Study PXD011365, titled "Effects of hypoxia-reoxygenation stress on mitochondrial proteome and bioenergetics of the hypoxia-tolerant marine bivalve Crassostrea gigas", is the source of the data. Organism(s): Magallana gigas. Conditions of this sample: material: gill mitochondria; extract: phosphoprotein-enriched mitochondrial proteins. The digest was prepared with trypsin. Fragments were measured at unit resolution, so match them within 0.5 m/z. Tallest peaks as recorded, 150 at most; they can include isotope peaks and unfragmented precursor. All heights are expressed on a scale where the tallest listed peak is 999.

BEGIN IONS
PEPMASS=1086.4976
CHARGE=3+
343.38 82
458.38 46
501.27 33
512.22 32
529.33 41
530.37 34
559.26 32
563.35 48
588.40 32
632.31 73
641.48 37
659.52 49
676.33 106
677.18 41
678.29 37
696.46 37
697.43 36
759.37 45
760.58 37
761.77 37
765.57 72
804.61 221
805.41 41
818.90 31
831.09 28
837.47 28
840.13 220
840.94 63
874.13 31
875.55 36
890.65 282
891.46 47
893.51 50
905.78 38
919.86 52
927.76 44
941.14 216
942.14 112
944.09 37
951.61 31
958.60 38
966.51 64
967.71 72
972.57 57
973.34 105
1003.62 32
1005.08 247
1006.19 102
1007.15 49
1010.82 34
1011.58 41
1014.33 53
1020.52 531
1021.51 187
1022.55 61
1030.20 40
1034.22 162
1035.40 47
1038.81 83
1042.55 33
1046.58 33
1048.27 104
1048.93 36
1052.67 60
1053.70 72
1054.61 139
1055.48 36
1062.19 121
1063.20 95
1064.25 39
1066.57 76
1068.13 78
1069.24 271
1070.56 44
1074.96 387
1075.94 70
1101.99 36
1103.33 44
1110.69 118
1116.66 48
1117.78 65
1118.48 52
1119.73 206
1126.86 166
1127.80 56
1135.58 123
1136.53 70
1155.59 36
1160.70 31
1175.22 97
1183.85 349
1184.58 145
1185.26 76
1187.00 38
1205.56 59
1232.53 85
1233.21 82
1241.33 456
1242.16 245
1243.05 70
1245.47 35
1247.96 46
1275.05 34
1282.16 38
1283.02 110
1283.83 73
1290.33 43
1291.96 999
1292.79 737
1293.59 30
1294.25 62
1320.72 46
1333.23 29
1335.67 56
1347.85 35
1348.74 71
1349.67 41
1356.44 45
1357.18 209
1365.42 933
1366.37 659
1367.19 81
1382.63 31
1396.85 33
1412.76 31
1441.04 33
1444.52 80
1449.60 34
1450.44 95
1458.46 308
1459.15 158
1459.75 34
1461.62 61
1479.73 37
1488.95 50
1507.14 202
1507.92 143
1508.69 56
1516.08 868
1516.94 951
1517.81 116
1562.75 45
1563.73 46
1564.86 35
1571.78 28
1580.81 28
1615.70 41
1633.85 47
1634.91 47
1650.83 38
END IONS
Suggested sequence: VQDWFTDNENQTTASEQKDPSASDTTLTK (99%)
Modified residues: none
Calculated mass: 3256.4644 Da
Error: +2.0 ppm
Bonds covered: 15 of 28
Organism: Magallana gigas
Measured neutral mass: 3256.471 Da
Residues the ladder does not order: V1-Q2, E9-N10, S15-K18, P20-D24, T25-K29
Ion assignments: 343.38 = b3 or y3-H2O, 529.33 = b4, 563.35 = y5, 676.33 = b5, 677.18 = b5 iso1, 804.61 = y15 2+, 840.13 = y16 2+, 890.65 = y17 2+, 941.14 = y18 2+, 1005.08 = y19 2+, 1020.52 = y10, 1021.51 = y10 iso1, 1062.19 = y20 2+ or b18 2+, 1110.69 = b19-H2O 2+, 1119.73 = b19 2+, 1126.86 = y21 2+, 1135.58 = y11, 1136.53 = y11 iso1, 1183.85 = y22 2+, 1241.33 = y23 2+, 1291.96 = y24 2+, 1365.42 = y25 2+, 1458.46 = y26 2+, 1516.08 = y27 2+, 1650.83 = b14